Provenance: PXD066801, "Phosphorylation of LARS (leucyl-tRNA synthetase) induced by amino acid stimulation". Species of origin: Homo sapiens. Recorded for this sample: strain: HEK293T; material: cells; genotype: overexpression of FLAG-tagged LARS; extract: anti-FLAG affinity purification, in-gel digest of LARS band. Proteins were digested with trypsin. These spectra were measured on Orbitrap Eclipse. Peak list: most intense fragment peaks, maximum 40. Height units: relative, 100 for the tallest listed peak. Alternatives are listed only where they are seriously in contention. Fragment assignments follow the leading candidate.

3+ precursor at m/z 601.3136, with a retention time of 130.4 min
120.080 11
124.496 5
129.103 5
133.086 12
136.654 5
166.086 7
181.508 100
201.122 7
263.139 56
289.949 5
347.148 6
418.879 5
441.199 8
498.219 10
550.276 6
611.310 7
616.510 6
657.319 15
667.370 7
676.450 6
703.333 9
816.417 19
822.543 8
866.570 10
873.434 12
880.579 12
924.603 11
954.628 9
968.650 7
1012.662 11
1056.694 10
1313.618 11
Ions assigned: 120.080 = Imm-F, 166.086 = y1, 263.139 = y2, 441.199 = int. PEVD, 550.276 = b9^2, 657.319 = b11^2, 667.370 = int. PEVDIL, 703.333 = b5, 816.417 = b6, 873.434 = b7, 1313.618 = b11
Potential peptides:
1. HHEWLLGPEVDILPF - 0.99
Formula: C87H124N20O22; Bond coverage: 7 of 14; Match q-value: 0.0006; Protein's organism: Homo sapiens; Measured neutral mass: 1800.919 Da